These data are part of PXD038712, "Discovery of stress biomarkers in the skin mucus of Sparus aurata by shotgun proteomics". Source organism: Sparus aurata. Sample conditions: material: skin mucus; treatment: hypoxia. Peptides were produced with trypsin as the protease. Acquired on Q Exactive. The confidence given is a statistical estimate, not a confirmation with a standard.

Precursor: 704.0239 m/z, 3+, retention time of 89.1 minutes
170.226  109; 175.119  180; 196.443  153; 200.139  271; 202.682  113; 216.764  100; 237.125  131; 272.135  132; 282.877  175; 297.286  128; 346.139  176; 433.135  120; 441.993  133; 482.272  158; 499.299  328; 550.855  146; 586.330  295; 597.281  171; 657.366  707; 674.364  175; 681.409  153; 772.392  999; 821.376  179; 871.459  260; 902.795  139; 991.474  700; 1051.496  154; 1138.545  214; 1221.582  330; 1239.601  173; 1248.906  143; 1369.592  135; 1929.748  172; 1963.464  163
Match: AVFREATTDFTVDASPLNR
Confidence: very high, 99%
Also possible: -
Calculated monoisotopic mass: 2109.0491 Da
Error: +0.4 ppm
Intensity explained: 60%
Protein match: Filamin B (FLNB, A0A671XTP3)
Position in protein: 1249-1267
Marked peaks: 175.12 y1; 499.30 y4; 586.33 y5; 657.37 y6; 772.39 y7; 871.46 y8; 674.36 b6; 991.47 b9; 1138.55 b10; 1239.60 b11; 272.14 y2-NH3; 482.27 y4-NH3; 1221.58 b11-H2O